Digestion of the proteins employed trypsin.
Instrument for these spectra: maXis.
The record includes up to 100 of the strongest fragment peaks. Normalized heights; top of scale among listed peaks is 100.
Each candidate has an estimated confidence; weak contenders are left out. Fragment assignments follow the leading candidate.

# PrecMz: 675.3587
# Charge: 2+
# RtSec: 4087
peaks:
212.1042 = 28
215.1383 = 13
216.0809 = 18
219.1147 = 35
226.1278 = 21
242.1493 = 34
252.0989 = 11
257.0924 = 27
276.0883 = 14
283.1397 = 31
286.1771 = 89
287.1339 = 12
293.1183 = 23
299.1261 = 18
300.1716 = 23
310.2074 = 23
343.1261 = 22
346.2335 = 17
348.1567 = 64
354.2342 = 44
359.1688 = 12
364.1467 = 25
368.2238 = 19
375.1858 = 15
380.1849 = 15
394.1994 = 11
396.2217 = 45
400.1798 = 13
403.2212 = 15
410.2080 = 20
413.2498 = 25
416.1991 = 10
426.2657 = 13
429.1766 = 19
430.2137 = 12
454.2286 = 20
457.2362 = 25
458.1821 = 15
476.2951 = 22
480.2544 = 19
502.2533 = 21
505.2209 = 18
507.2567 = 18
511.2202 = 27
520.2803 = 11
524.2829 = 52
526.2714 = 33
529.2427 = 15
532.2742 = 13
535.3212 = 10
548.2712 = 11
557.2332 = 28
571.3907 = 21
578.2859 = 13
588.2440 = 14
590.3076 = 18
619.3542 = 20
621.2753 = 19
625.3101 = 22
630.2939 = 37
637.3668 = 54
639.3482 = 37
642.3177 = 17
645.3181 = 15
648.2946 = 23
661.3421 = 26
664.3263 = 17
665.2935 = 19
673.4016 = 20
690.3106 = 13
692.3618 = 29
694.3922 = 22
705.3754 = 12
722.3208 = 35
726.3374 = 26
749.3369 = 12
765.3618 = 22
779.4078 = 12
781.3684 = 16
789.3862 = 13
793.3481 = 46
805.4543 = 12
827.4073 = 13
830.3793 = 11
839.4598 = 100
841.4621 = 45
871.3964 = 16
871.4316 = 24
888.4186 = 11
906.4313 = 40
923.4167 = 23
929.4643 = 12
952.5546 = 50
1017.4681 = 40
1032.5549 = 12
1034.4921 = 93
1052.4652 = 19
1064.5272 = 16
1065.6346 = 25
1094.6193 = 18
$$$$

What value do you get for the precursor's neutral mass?
M = (m/z − 1.00728) × 2 = 1348.703 Da.

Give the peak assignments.
ion	m/z
b2	219.11
b3	348.16
b4	511.22
b6	722.32
a7	765.36
b7	793.35
b8-H2O	888.42
b8	906.43
b9-NH3	1017.47
b9	1034.49

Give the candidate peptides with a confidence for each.
1) FAEYPNALQIAL (prob. 99%)

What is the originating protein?
26S proteasome non-ATPase regulatory subunit 2 homolog B (RPN1B, Q6XJG8), residues 254 to 265; number of other genes with the same peptide: 2.